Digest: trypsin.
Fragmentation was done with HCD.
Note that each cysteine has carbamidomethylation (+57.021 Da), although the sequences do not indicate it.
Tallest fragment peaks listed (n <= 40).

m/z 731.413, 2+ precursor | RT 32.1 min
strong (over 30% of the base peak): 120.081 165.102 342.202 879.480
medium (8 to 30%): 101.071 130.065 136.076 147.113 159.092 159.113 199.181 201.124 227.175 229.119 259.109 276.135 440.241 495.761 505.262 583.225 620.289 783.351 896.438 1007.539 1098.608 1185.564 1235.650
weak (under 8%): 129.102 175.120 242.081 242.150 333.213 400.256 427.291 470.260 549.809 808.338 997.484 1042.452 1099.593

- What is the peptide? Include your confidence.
  1. ILDIQPTQIHQR [99%]

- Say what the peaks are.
  879.480 = y7, 342.202 = b3, 199.181 = a2, 1007.539 = y8, 440.241 = y3, 227.175 = b2, 1235.650 = y10, 101.071 = Q immonium, 495.761 = y8-17^2, 175.120 = y1, 470.260 = LDIQ internal
Further peaks fit a co-eluting peptide: FQSTTLYDGDSVK (2+), giving 147.113 = y1, 276.135 = b2, 333.213 = y3, 505.262 = y5, 620.289 = y6, 783.351 = y7, 896.438 = y8, 997.484 = y9, 1185.564 = y11